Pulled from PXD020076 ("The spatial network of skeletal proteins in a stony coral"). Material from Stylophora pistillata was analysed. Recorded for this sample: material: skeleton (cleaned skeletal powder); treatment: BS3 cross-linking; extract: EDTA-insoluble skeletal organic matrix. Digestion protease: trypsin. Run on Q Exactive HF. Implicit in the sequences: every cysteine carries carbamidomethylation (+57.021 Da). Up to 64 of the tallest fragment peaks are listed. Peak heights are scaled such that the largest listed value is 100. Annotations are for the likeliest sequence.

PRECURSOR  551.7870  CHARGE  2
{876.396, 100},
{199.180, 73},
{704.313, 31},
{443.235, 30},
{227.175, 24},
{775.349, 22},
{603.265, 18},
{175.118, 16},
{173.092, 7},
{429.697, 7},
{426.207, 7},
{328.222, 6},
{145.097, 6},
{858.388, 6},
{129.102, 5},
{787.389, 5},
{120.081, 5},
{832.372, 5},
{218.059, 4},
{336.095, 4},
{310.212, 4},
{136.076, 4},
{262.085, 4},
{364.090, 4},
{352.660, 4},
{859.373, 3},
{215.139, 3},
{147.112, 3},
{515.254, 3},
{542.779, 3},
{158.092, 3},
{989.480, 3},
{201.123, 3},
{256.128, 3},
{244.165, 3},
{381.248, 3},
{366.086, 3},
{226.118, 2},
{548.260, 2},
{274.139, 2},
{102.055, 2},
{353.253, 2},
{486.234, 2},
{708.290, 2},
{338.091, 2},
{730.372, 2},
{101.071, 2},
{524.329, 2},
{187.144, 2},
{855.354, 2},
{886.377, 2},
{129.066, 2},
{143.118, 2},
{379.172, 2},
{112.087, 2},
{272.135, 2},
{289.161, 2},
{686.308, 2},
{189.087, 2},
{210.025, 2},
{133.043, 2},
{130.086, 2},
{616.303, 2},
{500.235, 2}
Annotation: 876.396 [y8], 199.180 [a2], 704.313 [y6], 443.235 [y4], 227.175 [b2], 775.349 [y7], 603.265 [y5], 175.118 [y1], 173.092 [int TA], 429.697 [y8-H2O++], 426.207 [y4-NH3], 328.222 [b3], 145.097 [int TA-CO], 858.388 [y8-H2O], 310.212 [b3-H2O], 262.085 [int TC], 352.660 [y6++], 859.373 [y8-NH3], 215.139 [int LT], 542.779 [prec-H2O++], 158.092 [y1-NH3], 989.480 [y9], 256.128 [int TAT-H2O], 381.248 [b4-H2O], 274.139 [int TAT], 486.234 [y9-H2O++], 187.144 [int LT-CO], 379.172 [y7-H2O++], 112.087 [imm(R-NH3)], 272.135 [y2-NH3], 289.161 [y2], 686.308 [y6-H2O], 133.043 [imm(C(cam))]
Putative peptide: LLTATCPGNR (prob. 0.50); or LITATCPGNR (prob. 0.50)
Observed mass: 1101.559 Da